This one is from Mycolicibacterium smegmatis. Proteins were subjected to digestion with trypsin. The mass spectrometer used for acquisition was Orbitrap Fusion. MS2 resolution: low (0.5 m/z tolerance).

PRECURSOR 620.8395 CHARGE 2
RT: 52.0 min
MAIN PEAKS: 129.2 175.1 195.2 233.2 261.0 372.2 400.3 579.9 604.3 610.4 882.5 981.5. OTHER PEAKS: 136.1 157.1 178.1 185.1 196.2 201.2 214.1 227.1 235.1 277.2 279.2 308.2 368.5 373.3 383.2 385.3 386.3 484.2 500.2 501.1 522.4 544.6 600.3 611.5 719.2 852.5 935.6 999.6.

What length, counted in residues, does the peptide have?
Number of residues: 10.

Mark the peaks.
y1 = 175.1, y3 = 400.3, y5 = 610.4, y7 = 852.5, y8 = 999.6, y1-H2O = 157.1, y3-NH3 = 383.2, y8-H2O = 981.5, b3-NH3 = 372.2, b4-H2O = 500.2, b4-NH3 = 501.1, a2 = 214.1, y5 13C = 611.5

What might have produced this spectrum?
1. QLM(+15.99)EIPIPQR: 0.99

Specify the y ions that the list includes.
y1, y3, y5, y7 and y8.

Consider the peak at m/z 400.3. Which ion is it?
For m/z 400.3, the assignment is y3: the last 3 residues (PQR), charge 1+.

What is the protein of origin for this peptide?
Polyketide synthase (pks, Q3L885), residues 3557 to 3566.

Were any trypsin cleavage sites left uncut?
The peptide contains none.